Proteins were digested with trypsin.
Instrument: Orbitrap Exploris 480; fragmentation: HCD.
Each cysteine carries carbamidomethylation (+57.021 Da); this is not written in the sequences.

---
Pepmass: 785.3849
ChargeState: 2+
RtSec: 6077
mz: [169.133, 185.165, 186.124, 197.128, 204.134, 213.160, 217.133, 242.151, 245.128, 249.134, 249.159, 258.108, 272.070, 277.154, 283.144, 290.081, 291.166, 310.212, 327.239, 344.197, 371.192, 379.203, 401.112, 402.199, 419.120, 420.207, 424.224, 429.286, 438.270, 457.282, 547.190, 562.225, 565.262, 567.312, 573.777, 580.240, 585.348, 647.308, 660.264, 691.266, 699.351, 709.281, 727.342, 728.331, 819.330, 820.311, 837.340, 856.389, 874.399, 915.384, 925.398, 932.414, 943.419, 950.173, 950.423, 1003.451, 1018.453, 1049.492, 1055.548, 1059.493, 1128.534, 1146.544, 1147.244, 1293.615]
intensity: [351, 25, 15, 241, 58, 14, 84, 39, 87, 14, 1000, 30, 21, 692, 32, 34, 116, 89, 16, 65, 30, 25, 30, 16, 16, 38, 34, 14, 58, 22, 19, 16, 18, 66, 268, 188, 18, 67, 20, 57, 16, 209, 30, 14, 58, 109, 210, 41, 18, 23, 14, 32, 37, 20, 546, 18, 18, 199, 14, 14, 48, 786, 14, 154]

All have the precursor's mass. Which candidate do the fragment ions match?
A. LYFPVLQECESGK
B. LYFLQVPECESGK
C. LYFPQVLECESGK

Candidate A.

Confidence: 99%
Peak labels: int PV-CO at 169.133; int VL-CO at 185.165; y2-H2O at 186.124; int PV at 197.128; y2 at 204.134; int VL at 213.160; int FP-CO at 217.133; int LQ at 242.151; int FP at 245.128; a2 at 249.159; int QE at 258.108; int EC-H2O at 272.070; b2 at 277.154; int EC at 290.081; y3 at 291.166; int PVL at 310.212; int FPV at 344.197; int LQE at 371.192; int ECE-H2O at 401.112; y4-H2O at 402.199; int ECE at 419.120; y4 at 420.207; b3 at 424.224; int PVLQ at 438.270; int FPVL at 457.282; y5-H2O at 562.225; y10-NH3^2 at 565.262; int PVLQE at 567.312; y10^2 at 573.777; y5 at 580.240; y11^2 at 647.308; y6-H2O at 691.266; y6 at 709.281; int PVLQEC at 727.342; y7-H2O at 819.330; y7-NH3 at 820.311; y7 at 837.340; y8-H2O at 932.414; y8 at 950.423; y9 at 1049.492; y10-H2O at 1128.534; y10 at 1146.544; y11 at 1293.615